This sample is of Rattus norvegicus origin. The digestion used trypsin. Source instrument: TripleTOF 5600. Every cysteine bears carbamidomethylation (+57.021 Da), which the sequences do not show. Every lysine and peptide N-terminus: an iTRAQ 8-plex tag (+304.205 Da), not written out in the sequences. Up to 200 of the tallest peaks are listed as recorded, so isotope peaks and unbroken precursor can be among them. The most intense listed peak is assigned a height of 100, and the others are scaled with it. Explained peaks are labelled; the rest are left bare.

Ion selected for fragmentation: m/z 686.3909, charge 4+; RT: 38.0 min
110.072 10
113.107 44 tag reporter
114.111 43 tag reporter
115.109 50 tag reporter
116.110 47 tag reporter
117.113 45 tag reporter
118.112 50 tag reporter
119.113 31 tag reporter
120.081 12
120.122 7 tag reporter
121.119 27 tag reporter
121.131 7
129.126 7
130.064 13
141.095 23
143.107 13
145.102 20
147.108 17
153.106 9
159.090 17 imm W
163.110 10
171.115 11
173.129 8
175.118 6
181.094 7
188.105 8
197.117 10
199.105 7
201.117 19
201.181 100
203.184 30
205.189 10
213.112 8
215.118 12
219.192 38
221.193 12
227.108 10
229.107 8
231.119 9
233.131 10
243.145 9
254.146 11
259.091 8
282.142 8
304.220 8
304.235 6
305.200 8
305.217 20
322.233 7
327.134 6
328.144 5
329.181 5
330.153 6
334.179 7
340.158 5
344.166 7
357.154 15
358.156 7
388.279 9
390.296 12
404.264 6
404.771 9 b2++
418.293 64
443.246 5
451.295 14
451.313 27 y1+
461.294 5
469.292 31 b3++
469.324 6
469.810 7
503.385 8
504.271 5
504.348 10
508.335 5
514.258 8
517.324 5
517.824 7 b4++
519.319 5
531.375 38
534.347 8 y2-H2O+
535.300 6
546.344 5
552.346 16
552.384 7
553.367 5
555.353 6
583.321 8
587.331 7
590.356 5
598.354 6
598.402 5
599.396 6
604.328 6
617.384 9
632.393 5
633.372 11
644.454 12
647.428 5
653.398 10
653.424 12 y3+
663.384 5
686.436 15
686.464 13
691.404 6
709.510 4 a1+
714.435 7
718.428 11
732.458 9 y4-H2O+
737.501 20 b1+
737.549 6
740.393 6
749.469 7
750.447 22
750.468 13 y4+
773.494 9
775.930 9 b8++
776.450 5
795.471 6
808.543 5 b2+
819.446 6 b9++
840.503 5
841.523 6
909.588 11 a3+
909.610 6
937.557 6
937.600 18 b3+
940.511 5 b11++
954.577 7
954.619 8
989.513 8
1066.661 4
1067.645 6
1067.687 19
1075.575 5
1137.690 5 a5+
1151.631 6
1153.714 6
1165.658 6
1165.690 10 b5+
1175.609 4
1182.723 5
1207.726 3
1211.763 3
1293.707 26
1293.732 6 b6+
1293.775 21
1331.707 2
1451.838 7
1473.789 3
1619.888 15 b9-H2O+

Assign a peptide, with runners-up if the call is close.
- KAEPMQWASLELPTTK (99%)

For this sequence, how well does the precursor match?
The theoretical m/z is 686.3961, which gives an error of -7.6 ppm.

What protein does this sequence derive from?
Cysteine and histidine-rich domain-containing protein 1 (Chordc1, D4A4T9), residues 306 to 321.

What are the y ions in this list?
y1, y3 and y4.